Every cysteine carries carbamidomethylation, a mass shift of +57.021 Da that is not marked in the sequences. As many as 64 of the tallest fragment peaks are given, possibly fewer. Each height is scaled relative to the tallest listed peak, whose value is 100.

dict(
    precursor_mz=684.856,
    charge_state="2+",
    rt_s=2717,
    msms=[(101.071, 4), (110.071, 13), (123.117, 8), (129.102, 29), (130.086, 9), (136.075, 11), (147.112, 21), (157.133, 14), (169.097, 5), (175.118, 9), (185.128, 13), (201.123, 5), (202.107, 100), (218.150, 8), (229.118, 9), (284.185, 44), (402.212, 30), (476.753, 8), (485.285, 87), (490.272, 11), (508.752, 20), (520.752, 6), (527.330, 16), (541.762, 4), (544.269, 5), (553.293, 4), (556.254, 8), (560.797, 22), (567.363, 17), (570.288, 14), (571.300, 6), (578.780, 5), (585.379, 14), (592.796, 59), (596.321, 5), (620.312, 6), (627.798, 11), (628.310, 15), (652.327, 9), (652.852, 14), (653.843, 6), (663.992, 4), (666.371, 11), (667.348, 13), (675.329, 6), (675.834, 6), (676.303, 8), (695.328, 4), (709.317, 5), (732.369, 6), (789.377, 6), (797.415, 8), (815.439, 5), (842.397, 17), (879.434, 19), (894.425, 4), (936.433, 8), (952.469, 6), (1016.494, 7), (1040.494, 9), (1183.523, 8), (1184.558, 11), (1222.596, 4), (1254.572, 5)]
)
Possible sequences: {"LAPAHFNQPM[Oxidation]VK": "99%"}
Intensity explained: 34%
Backbone bonds with an ion: 8 of 11
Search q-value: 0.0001
Neutral mass: 1367.697 Da
Peak identities:
m/z 592.796: y10++
m/z 129.102: y1-H2O
m/z 560.797: y10-CH4SO++
m/z 147.112: y1
m/z 508.752: y8++
m/z 879.434: b8
m/z 628.310: y11++
m/z 157.133: a2
m/z 652.852: prec-CH4SO++
m/z 185.128: b2
m/z 110.071: imm(H)
m/z 490.272: b5
m/z 130.086: y1-NH3
m/z 476.753: y8-CH4SO++
m/z 1016.494: y8
m/z 732.369: y6
m/z 544.269: y9++
m/z 815.439: y7-CH4SO
m/z 695.328: internal-PAHFNQ
m/z 1222.596: b11
m/z 101.071: imm(Q)

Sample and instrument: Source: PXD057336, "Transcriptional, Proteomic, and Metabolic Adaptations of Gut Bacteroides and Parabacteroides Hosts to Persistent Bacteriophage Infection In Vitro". Proteolysis was carried out with trypsin. Tandem mass spectra were obtained on Orbitrap Exploris 480 by means of HCD fragmentation.